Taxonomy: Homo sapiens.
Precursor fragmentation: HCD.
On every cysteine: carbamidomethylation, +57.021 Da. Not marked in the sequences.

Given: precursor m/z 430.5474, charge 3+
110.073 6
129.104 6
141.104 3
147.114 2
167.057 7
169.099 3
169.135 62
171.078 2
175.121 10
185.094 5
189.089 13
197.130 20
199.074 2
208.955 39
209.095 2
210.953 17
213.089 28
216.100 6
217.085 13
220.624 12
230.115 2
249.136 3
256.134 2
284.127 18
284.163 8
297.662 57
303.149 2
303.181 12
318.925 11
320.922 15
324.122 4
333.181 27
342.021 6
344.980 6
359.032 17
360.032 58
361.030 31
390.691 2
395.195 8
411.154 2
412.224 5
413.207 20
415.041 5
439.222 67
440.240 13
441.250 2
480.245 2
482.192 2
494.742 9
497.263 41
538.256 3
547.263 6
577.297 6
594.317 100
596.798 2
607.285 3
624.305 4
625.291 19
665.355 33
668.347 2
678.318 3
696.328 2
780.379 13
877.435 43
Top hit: PVSQ[+0.9840]PDAPGHQR - confident, 99%
Modified residues: deamidation on Q4; Elemental formula: C54H84N18O19; Intensity explained: 72%; Bonds covered: 11 of 11; Precursor neutral mass: 1288.620 Da; Residues whose order the peaks leave open: none
What each peak is:
110.073 6 imm. H
129.104 6 ?
141.104 3 int. AP-28
147.114 2 ?
167.057 7 ?
169.099 3 int. AP
169.135 62 a2
171.078 2 ?
175.121 10 y1
185.094 5 int. PD-28
189.089 13 int. SQ[+0.9840]-28
197.130 20 b2
199.074 2 int. SQ[+0.9840]-18
208.955 39 ?
209.095 2 ?
210.953 17 ?
213.089 28 int. PD
216.100 6 ?
217.085 13 int. SQ[+0.9840]
220.624 12 y3^2+
230.115 2 ?
249.136 3 y4^2+
256.134 2 ?
284.127 18 int. PDA
284.163 8 b3
297.662 57 y5^2+
303.149 2 ?
303.181 12 y2
318.925 11 ?
320.922 15 ?
324.122 4 ?
333.181 27 y6^2+
342.021 6 ?
344.980 6 ?
359.032 17 ?
360.032 58 ?
361.030 31 ?
390.691 2 y7^2+
395.195 8 b4-18
411.154 2 ?
412.224 5 ?
413.207 20 b4
415.041 5 ?
439.222 67 y8^2+
440.240 13 y3
441.250 2 ?
480.245 2 ?
482.192 2 ?
494.742 9 y9-18^2+
497.263 41 y4
538.256 3 y10-18^2+
547.263 6 y10^2+
577.297 6 ?
594.317 100 y5
596.798 2 y11^2+
607.285 3 b6-18
624.305 4 ?
625.291 19 b6
665.355 33 y6
668.347 2 ?
678.318 3 b7-18
696.328 2 b7
780.379 13 y7
877.435 43 y8